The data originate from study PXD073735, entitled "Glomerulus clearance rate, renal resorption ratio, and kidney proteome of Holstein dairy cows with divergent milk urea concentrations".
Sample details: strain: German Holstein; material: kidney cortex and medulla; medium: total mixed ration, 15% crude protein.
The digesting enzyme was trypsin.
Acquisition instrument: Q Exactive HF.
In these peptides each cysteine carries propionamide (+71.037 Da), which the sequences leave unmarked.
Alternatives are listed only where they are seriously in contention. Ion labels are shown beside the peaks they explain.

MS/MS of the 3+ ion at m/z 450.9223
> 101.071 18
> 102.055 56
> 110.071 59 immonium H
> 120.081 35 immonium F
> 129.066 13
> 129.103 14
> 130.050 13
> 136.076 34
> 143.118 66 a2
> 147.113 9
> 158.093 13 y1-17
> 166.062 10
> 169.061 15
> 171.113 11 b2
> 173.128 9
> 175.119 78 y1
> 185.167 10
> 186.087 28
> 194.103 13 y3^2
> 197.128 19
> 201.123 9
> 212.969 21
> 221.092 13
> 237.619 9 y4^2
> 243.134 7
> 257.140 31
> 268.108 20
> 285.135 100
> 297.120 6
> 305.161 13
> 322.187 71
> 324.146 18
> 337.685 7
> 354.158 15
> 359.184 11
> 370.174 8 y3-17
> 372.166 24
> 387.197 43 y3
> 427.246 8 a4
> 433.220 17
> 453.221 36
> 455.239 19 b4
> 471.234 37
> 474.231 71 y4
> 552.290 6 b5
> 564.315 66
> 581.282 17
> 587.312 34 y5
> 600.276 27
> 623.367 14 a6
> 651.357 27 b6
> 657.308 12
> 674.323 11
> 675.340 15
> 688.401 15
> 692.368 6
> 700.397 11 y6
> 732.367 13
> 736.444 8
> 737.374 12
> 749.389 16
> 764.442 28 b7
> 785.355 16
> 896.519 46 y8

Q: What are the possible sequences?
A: GIFHPVIISPDR
Probability: 0.99
Alternative assignments: none found
Apparently also in the isolation window: HFSVEGQLEFR [z=3] - b2 285.135, y2 322.187, b3 372.166, b4 471.234, y4 564.315, b5 600.276, y5 692.368, y6 749.389, b7 785.355